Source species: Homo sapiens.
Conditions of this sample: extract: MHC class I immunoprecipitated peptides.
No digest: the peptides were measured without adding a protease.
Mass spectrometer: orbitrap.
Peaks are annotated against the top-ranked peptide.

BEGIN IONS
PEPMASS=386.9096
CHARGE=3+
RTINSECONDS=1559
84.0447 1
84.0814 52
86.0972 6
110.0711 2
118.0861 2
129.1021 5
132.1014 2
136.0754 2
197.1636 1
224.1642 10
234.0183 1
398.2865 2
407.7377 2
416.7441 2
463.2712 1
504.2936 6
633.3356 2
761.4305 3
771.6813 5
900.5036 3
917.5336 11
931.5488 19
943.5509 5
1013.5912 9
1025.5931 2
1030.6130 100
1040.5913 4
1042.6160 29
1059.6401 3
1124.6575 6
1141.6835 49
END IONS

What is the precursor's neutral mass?
In daltons, 1157.707, from (m/z − 1.00728) × 3.

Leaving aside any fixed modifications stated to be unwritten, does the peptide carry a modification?
The answer is no.

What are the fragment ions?
118.0861 -> y1 +V | 504.2936 -> y4 +MRV | 633.3356 -> y5 +E | 761.4305 -> y6 +K | 917.5336 -> y7 +R | 1030.6130 -> y8 +I | 398.2865 -> b3 +KIR | 900.5036 -> y7-NH3 | 1013.5912 -> y8-NH3 | 463.2712 -> b7-NH3(2+) | 84.0447 -> immonium E-H2O | 84.0814 -> immonium K-NH3 | 86.0972 -> immonium L/I

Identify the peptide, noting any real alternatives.
1. KIRKEMRVV [very strong]

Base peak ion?
The peak at m/z 1030.6130 belongs to y8, i.e. the last 8 residues (IRKEMRVV), charge 1+.

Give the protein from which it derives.
Charged multivesicular body protein 3 (CHMP3, Q9Y3E7), residues 22 to 30.